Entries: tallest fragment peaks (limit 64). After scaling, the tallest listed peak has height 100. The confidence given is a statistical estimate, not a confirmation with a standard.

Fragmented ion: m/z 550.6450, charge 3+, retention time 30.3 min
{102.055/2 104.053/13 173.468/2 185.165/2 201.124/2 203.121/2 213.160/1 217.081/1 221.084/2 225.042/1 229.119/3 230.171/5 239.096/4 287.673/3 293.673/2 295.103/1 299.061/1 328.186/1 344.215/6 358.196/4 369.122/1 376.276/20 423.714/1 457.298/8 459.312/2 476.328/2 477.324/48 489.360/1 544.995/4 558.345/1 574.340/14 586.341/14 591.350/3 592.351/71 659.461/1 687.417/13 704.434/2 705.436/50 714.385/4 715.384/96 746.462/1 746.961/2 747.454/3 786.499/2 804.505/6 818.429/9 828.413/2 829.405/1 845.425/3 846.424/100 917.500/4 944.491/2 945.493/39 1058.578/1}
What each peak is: 376.276 (y1 +K[TMT6plex]) | 477.324 (y2 +T) | 592.351 (y3 +D) | 705.436 (y4 +L) | 804.505 (y5 +V) | 344.215 (b1 +[TMT6plex]-N) | 457.298 (b2 +L) | 586.341 (b3 +E) | 715.384 (b4 +E) | 846.424 (b5 +M) | 945.493 (b6 +V) | 1058.578 (b7 +L) | 459.312 (y2-H2O) | 574.340 (y3-H2O) | 287.673 (y3-H2O^2) | 786.499 (y5-H2O) | 828.413 (b5-H2O) | 829.405 (b5-NH3) | 558.345 (a3) | 818.429 (a5) | 917.500 (a6) | 185.165 (int. VL-CO) | 201.124 (int. LD-CO) | 213.160 (int. VL) | 217.081 (int. DT) | 229.119 (int. LD) | 328.186 (int. VLD) | 102.055 (imm E) | 104.053 (imm M) | 230.171 (tag ion)
Peptide: [TMT6plex]-NLEEMVLDTK[TMT6plex] (confidence 0.99)
Modified residues: a TMT 6/10/11-plex tag on the N-terminus and a TMT 6/10/11-plex tag on K10
Monoisotopic mass: 1648.9112 Da
Matched intensity: 89%
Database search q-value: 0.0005
Order not fixed by the main ion series: none

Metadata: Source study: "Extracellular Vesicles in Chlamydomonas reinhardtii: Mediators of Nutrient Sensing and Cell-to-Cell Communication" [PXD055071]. The biological source of the sample is Chlamydomonas reinhardtii. Sample conditions: material: extracellular vesicles from culture medium. Cleaved with trypsin. The fragmentation method was HCD, and the measurements were made on Orbitrap Fusion.